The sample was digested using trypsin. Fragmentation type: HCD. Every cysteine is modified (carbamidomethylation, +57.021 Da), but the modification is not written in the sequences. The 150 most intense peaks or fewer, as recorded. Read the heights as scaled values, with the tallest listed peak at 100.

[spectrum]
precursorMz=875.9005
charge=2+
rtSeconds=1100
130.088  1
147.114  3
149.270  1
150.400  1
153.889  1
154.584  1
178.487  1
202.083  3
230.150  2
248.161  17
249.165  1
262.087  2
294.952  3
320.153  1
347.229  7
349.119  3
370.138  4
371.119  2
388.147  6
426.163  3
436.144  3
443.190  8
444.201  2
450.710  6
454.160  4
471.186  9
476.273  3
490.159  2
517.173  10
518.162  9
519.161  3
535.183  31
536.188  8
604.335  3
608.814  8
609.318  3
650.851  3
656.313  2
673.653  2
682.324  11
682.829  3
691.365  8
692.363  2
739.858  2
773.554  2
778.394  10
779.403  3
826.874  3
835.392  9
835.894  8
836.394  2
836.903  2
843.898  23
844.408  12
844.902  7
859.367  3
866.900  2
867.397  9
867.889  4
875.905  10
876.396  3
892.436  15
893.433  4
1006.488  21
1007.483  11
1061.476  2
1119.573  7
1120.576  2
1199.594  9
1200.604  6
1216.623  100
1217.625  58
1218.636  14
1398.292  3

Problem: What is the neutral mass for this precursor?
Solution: 1749.786 Da. Working: subtract the proton mass 1.00728 from the m/z, then multiply by 2.

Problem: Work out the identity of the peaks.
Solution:
147.114 y1 +K
248.161 y2 +T
347.229 y3 +V
476.273 y4 +E
604.335 y5 +Q
691.365 y6 +S
778.394 y7 +S
892.436 y8 +N
1006.488 y9 +N
1119.573 y10 +L
1216.623 y11 +P
608.814 y11(2+)
682.324 y12(2+) +M(+15.99)
388.147 b4
535.183 b5 +M(+15.99)
859.367 b8 +PLN
130.088 y1-17
230.150 y2-18
1199.594 y11-17
370.138 b4-18
371.119 b4-17
471.186 b5-64
517.173 b5-18
518.162 b5-17
843.898 prec-64(2+)
866.900 prec-18(2+)
867.397 prec-17(2+)
875.905 prec(2+)
202.083 SN internal
262.087 NM(+15.99) internal
349.119 SNM(+15.99) internal
249.165 y2 M+1
519.161 b5-17 M+1
536.188 b5 M+1
609.318 y11(2+) M+1
682.829 y12(2+) M+1
692.363 y6 M+1
779.403 y7 M+1
844.408 prec-64(2+) M+1
844.902 prec-64(2+) M+2
893.433 y8 M+1
1007.483 y9 M+1
1120.576 y10 M+1
1200.604 y11-17 M+1
1217.625 y11 M+1
1218.636 y11 M+2

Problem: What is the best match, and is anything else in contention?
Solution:
#1 ADSNM(+15.99)PLNNSSQEVTK [99%]

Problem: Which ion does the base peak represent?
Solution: m/z 1216.623 is due to y11, that is, the last 11 residues (PLNNSSQEVTK), charge 1+.